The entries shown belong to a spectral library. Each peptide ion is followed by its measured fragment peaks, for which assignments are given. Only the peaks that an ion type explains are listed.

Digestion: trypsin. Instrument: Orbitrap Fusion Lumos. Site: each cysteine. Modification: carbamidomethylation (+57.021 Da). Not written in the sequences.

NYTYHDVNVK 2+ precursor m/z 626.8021
129.102[20] <y_1-H2O> | 130.086[19] <y_1-NH3> | 136.076[49] <immonium Y> | 147.113[31] <y_1> | 246.182[14] <y_2> | 250.119[99] <a_2> | 253.093[16] <internal HD> | 261.088[11] <b_2-NH3> | 278.114[34] <b_2> | 301.130[14] <internal YH>
360.225[16] <y_3> | 361.151[25] <b_3-H2O> | 379.162[15] <b_3> | 416.158[14] <internal YHD> | 459.294[26] <y_4> | 466.205[22] <internal HDVN> | 517.206[21] <internal TYHD> | 574.321[40] <y_5> | 711.379[100] <y_6> | 794.313[16] <b_6>
874.443[62] <y_7> | 893.386[20] <b_7> | 957.480[14] <y_8-H2O> | 975.492[88] <y_8> | 990.402[11] <b_8-NH3> | 1007.419[23] <b_8> | 1138.557[16] <y_9>
Reliability: high, 99%

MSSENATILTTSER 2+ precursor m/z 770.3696
175.119[16] <y_1> | 593.290[29] <y_5> | 706.373[75] <y_6> | 819.453[51] <y_7> | 920.504[100] <y_8> | 991.542[46] <y_9> | 1105.583[54] <y_10> | 1321.655[15] <y_12>
Reliability: high, 99%

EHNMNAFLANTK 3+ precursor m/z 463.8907
129.102[9] <y_1-H2O> | 147.113[10] <y_1> | 185.128[6] <internal LA> | 186.087[7] <internal NA> | 230.150[7] <y_2-H2O> | 248.161[30] <y_2> | 249.098[11] <b_2-H2O> | 267.109[27] <b_2> | 299.172[6] <internal LAN> | 345.178[12] <y_3-NH3>
362.204[28] <y_3> | 363.142[30] <b_3-H2O> | 381.152[37] <b_3> | 416.218[8] <y_4-NH3> | 431.172[7] <internal NMNA> | 433.241[80] <y_4> | 484.199[7] <a_4> | 494.183[10] <b_4-H2O> | 512.192[17] <b_4> | 546.326[100] <y_5>
608.225[16] <b_5-H2O> | 626.237[31] <b_5> | 669.278[9] <a_6> | 679.262[27] <b_6-H2O> | 680.253[19] <b_6-NH3> | 693.394[33] <y_6> | 697.273[48] <b_6> | 764.430[6] <y_7> | 827.314[9] <b_7-NH3> | 844.342[7] <b_7>
Reliability: high, 99%